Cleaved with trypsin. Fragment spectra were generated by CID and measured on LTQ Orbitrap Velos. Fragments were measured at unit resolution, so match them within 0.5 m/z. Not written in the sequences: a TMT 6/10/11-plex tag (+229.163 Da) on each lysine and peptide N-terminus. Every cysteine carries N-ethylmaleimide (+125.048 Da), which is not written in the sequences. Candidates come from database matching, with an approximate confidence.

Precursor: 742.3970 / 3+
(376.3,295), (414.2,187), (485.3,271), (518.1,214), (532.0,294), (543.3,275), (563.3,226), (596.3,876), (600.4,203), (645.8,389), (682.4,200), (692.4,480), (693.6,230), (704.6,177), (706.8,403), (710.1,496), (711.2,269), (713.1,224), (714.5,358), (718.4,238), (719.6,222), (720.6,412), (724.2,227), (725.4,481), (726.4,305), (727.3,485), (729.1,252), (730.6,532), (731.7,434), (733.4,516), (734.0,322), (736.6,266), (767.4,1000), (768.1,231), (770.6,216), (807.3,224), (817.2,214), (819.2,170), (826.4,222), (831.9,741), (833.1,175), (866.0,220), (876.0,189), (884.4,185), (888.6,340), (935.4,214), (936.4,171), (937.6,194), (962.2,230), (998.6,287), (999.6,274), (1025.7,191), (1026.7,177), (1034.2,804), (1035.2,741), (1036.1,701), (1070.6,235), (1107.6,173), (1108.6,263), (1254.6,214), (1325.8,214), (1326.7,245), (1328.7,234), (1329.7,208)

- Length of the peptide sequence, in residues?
  It contains 14 residues.

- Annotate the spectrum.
  y4: 563.3
y5 +E: 692.4
y6 +D: 807.3
y7 +Q: 935.4
y8^2 +V: 518.1
b5^2: 532.0
b6^2 +E: 596.3
b7^2 +V: 645.8
b8^2 +Q: 710.1
b9^2 +D: 767.4
b10^2 +E: 831.9
b11^2 +L: 888.6
b12^2 +F: 962.2
precursor-H2O^3: 736.6

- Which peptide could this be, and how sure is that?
  KSQMEEVQDELFQR (prob. 0.99)